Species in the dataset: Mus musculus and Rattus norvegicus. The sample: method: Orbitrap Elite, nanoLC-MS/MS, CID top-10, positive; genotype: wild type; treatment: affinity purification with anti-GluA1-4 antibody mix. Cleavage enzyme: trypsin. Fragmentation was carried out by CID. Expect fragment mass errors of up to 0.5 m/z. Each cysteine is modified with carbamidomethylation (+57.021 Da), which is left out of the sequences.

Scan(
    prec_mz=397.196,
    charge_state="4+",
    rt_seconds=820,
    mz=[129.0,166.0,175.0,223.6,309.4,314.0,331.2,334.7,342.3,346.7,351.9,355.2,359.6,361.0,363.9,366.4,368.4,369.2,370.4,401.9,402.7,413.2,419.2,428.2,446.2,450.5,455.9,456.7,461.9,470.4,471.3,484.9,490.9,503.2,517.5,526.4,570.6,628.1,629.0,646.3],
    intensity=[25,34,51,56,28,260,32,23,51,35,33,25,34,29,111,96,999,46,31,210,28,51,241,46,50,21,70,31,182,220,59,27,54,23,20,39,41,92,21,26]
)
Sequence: DSKDSLHANTAN(+0.98)RR
Estimated probability: 75%
Next best: DSKDSLHAN(+0.98)TANRR (prob. 15%)
Too few site-determining ions to place the modification firmly.
Ions assigned (best match): 401.9 (y7++), 470.4 (y8++), 646.3 (b6), 314.0 (b3-NH3 or y2-NH3), 461.9 (y8-H2O++ or y12+++)